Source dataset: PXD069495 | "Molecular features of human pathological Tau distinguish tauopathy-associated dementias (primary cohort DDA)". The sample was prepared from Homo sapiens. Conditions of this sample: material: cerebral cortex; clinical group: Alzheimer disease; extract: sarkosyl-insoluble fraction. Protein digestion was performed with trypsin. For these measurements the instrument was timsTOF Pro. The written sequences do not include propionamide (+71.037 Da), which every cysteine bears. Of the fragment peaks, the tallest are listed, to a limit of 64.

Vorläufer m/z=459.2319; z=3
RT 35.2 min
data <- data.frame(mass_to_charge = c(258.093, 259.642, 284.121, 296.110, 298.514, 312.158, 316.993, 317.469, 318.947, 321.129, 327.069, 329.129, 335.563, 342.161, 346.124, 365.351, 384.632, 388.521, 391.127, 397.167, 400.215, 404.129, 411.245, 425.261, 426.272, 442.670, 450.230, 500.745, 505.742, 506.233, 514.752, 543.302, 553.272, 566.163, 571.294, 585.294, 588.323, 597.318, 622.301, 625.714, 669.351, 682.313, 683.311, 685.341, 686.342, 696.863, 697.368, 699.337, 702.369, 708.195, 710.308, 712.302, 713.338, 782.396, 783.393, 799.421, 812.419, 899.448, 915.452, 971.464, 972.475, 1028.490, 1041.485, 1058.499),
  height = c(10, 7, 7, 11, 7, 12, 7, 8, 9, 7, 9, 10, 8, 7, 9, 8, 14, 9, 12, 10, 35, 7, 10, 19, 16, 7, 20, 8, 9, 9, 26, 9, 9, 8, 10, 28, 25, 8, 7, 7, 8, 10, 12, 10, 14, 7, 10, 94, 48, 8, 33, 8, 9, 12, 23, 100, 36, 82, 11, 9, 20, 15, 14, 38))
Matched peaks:
- y3, 411.245
- y4, 585.294
- y5, 699.337
- y6, 812.419
- y7, 899.448
- y7^2+, 450.230
- y8, 1028.490
- y8^2+, 514.752
- y9^2+, 571.294
- y5-NH3, 682.313
- y8-H2O^2+, 505.742
- y8-NH3^2+, 506.233
Candidates, best first:
  AYLESINCVHR (confident)
Modifications: only the fixed ones; Calculated monoisotopic mass: 1374.6714 Da; Share of listed intensity explained: 32%; Backbone bonds with an ion: 7 of 10; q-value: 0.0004; Protein match: Protein-tyrosine kinase 2-beta (PTK2B, Q14289); Precursor neutral mass: 1374.674 Da; Residues whose order the peaks leave open: A1-Y2, V9-R11